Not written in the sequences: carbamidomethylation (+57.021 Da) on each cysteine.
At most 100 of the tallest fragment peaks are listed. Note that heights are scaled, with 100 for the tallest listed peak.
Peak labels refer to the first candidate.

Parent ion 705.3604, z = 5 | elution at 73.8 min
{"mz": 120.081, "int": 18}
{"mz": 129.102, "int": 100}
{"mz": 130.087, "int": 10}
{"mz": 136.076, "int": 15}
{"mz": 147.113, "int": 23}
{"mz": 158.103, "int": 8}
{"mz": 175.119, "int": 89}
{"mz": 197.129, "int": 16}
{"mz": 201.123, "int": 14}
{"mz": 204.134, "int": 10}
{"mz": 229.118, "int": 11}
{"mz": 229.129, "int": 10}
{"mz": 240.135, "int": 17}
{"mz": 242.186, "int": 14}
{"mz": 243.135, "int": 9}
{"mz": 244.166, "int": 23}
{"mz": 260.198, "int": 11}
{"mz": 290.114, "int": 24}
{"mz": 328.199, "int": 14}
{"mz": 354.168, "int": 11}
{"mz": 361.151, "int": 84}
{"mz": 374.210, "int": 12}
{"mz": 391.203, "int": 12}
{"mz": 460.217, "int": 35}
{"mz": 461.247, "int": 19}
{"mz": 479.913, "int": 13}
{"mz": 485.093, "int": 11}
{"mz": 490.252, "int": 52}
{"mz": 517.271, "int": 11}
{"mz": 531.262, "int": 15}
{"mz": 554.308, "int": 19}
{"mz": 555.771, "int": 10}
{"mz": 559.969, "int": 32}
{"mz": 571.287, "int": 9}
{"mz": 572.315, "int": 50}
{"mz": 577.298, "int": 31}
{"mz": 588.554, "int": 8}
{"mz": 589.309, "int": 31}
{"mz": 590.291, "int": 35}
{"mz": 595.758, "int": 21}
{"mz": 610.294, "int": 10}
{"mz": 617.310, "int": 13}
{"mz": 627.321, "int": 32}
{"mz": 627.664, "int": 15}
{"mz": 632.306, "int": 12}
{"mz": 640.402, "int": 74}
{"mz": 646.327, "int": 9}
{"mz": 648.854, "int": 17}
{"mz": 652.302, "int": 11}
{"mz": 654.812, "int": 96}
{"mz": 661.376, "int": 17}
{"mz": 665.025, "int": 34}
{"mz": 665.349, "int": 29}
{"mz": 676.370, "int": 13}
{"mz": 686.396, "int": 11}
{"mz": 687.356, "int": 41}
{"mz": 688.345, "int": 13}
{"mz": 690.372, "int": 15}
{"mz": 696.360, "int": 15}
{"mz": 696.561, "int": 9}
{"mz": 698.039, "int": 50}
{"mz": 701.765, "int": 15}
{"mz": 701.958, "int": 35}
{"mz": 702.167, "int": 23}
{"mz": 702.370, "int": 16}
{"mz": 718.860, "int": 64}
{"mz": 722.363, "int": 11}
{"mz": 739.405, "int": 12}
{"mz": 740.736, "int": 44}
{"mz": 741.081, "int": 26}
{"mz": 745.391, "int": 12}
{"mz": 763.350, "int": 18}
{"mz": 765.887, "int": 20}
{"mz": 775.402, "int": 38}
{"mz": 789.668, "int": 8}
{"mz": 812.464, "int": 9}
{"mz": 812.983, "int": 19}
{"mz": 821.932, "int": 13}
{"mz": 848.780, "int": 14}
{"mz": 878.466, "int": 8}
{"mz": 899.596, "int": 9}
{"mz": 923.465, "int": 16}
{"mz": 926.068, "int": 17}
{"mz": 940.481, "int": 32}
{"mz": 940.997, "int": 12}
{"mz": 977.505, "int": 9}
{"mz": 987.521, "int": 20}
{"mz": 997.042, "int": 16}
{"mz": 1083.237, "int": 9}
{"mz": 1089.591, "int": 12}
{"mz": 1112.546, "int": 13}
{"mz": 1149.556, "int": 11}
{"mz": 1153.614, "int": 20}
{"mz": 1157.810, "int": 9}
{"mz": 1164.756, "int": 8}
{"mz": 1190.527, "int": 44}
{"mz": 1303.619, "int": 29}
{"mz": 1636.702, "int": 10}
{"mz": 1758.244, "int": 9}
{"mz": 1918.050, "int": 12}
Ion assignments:
175.12: y1 +R
490.25: y8^2+
590.29: y10^2+ +AE
654.81: y11^2+ +E
718.86: y12^2+ +K
775.40: y13^2+ +L
517.27: y13^3+
559.97: y14^3+ +K
940.48: y16^2+ +SD
627.32: y16^3+
698.04: y18^3+ +VL
740.74: y19^3+ +K
240.14: b2 +[Gln->pyro-Glu]-QK
595.76: b9^2+
696.36: b17^3+
701.77: precursor-18^5+
701.96: precursor-17^5+
120.08: immonium F
136.08: immonium Y
Call: [Gln->pyro-Glu]-QKEDRYEEEIKVLSDKLKEAETRAEFAER
Assignment confidence: highly likely, 90%
PTMs: cyclisation to pyroglutamate on the N-terminus
Molecular formula: C152H244N42O54
Precursor mass error: +0.5 ppm
Intensity explained: 32%
Backbone bonds with an ion: 12 of 28
Source protein: Tropomyosin alpha-1 chain (TPM1, P09493)
Residues: 216-244
Taxon: Homo sapiens
Order not shown by the fragments: Q1-K2, E3-E9, V12-L13, S14-D15, A20-E21, T22-E28

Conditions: Sample: Homo sapiens. Sample details: clinical group: histologically normal; time: fetal; material: gut; extract: basic reversed-phase peptide fractionation; method: basic reversed-phase fractionation, LTQ Orbitrap Elite; fraction: 06. Precursors were fragmented using HCD.